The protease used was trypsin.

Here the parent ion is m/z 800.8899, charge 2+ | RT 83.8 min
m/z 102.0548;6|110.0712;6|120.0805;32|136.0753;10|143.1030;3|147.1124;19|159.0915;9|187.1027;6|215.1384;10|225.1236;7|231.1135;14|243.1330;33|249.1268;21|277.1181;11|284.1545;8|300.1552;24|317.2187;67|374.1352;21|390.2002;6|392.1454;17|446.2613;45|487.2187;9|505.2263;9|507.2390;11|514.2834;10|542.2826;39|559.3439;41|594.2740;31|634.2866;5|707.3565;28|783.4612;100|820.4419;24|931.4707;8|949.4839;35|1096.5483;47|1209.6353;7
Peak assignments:
102.0548  a1
120.0805  F immonium
147.1124  y1
215.1384  int EI-CO
225.1236  int EI-H2O
243.1330  int EI
249.1268  a2
277.1181  b2
374.1352  b3-H2O
390.2002  int LFE
392.1454  b3
487.2187  b4-H2O
505.2263  b4
507.2390  y5
594.2740  y6
634.2866  b5-H2O
707.3565  y7
820.4419  y8
931.4707  y9-H2O
949.4839  y9
1096.5483  y10
1209.6353  y11
Assignment: EFDLFEILSTGSDK (near certain, 99%)
Modifications: none
Elemental formula: C72H109N15O26
Monoisotopic mass: 1599.7668 Da
Intensity explained: 51%
Cleavages seen: 9 of 13
Neutral mass: 1599.765 Da